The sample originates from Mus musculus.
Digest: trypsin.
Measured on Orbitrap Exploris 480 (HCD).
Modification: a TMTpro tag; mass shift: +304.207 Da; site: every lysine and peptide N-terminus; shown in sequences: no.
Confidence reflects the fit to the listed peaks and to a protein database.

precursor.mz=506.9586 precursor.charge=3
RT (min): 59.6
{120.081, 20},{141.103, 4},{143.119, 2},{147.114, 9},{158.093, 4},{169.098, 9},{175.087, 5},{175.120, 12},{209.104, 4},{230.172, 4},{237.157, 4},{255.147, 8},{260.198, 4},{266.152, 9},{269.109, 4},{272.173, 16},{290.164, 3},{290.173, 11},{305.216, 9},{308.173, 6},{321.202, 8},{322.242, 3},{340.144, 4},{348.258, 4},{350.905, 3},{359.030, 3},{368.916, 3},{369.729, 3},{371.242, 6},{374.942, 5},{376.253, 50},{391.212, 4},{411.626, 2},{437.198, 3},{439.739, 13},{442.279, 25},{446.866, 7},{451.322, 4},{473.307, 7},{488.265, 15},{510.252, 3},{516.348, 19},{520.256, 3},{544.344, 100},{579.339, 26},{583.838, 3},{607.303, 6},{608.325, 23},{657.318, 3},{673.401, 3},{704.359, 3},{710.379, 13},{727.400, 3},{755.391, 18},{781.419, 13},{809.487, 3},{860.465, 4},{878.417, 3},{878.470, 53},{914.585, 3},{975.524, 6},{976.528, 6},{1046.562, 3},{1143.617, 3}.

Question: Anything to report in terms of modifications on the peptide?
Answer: No modification to report.

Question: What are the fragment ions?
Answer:
y1: 175.120
y2: 272.173
y3: 371.242
y4: 442.279
y5: 579.339
y5++: 290.173
y6: 710.379
y7: 781.419
y7++: 391.212
y8: 878.470
y8++: 439.739
y9: 975.524
y9++: 488.265
y10: 1046.562
y11: 1143.617
b1: 376.253
b2: 473.307
b3: 544.344
b6: 809.487
y1-NH3: 158.093
y2-NH3: 255.147
a1: 348.258
a3: 516.348
internal PA-CO: 141.103
internal PA: 169.098
internal HA: 209.104
internal PAP: 266.152
internal MH: 269.109
internal HAV: 308.173
internal AMH: 340.144
internal PAMH: 437.198
internal PAMHAV: 607.303
tag ion: 305.216
y9 iso1: 976.528

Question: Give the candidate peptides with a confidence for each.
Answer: APAPPAMHAVPR, confident

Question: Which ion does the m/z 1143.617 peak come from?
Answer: Ion y11 is the peak at m/z 1143.617: the last 11 residues (PAPPAMHAVPR), charge 1+.

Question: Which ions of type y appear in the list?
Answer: y1, y2, y3, y4, y5, y6, y7, y8, y9, y10 and y11.

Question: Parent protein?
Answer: F-box and leucine-rich repeat protein 18 (Fbxl18, E9PYR1), residues 488 to 499.

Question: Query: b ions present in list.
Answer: b1, b2, b3 and b6.